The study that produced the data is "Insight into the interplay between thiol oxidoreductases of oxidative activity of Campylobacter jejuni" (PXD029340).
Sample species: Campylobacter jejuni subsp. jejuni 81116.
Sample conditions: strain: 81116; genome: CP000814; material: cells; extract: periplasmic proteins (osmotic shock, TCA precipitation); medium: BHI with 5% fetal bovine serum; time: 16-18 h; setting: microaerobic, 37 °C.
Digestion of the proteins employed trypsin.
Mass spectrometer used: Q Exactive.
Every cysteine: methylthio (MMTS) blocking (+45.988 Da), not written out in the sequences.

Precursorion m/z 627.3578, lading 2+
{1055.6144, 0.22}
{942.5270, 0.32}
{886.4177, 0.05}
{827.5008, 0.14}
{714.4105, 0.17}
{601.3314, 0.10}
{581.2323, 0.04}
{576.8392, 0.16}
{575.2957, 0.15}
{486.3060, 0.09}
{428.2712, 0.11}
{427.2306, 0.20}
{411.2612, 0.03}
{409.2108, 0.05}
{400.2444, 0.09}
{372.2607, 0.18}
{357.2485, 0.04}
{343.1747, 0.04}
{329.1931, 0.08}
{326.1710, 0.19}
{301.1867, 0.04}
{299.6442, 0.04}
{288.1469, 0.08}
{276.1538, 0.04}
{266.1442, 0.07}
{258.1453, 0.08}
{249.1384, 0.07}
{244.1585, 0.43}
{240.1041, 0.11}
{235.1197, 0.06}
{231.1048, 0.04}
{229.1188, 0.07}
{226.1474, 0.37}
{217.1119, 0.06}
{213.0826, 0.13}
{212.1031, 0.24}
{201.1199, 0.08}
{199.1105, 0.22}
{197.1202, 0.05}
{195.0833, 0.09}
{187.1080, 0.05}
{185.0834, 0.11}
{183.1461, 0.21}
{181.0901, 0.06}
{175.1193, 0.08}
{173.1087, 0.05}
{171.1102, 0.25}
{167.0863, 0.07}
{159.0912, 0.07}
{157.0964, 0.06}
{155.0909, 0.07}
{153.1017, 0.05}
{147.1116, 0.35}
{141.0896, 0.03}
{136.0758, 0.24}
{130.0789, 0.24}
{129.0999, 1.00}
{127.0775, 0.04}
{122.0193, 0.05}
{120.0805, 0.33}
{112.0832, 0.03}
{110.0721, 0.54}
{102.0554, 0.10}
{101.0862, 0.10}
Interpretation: TPLDIIDNPKK
How sure: 80%
Close rivals: TPLDLIDNPKK (20%)
I/L variants: identical fragment masses.
Measured neutral mass: 1252.701 Da
Interpreted peaks, assuming the first: 147.1116 (y1), 171.1102 (a2), 199.1105 (b2), 326.1710 (PLD internal), 372.2607 (y3), 409.2108 (b4-H2O), 486.3060 (y4), 576.8392 (y10²⁺), 601.3314 (y5), 714.4105 (y6), 827.5008 (y7), 942.5270 (y8), 1055.6144 (y9)